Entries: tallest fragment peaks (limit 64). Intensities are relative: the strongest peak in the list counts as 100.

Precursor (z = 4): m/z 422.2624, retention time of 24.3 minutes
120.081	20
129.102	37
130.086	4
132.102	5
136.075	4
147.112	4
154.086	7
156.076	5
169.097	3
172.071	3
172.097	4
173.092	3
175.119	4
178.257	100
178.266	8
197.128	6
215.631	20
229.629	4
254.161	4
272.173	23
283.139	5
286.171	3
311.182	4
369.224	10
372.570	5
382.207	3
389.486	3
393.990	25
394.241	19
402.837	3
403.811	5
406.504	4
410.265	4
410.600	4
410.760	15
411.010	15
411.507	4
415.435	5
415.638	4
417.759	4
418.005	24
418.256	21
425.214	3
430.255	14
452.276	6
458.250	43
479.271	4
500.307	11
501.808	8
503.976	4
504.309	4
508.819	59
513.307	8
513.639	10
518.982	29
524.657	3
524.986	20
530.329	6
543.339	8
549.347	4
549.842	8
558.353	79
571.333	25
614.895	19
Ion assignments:
- 120.08: F immonium
- 132.10: y1
- 229.63: b4²⁺
- 254.16: b2
- 286.17: b5²⁺
- 311.18: b3
- 372.57: y10³⁺
- 410.27: y11³⁺
- 410.60: y11³⁺ iso1
- 417.76: precursor-H2O⁴⁺
- 418.01: precursor-NH3⁴⁺
- 418.26: precursor-NH3⁴⁺ iso1
- 430.26: a4
- 458.25: b4
- 500.31: y9-NH3²⁺
- 508.82: y9²⁺
- 518.98: b14³⁺
- 530.33: y14³⁺
- 543.34: a5
- 549.35: y10-H2O²⁺
- 549.84: y10-NH3²⁺
- 558.35: y10²⁺
- 571.33: b5
- 614.90: y11²⁺
Peptide matches:
1. PRGFLVKRTKRTGGL | very high
Modifications: none | Intensity explained: 49% | Backbone bonds with an ion: 7 of 14 | Organism: Homo sapiens | Measured neutral mass: 1685.020 Da

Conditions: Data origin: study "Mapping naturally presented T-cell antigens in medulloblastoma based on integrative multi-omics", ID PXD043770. The sample was sourced from Homo sapiens. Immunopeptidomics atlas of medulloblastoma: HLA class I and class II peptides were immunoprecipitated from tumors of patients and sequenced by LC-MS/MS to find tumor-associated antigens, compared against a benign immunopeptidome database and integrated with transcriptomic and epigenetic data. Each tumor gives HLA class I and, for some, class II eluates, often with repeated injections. Tissue lysed in CHAPS buffer; HLA-I (W6/32) and HLA-II (Tü39/L243) immunoaffinity purification, TFA elution, ultrafiltration; some ZipTip C18 desalted, others direct injection; label-free DDA on Orbitrap Fusion Lumos. Sample details: material: brain tumor tissue; clinical group: medulloblastoma; extract: HLA class II immunoprecipitation (Tü39 and L243). No enzymatic digestion preceded the measurement of these peptides. Fragmentation: HCD; instrument: Orbitrap Fusion Lumos.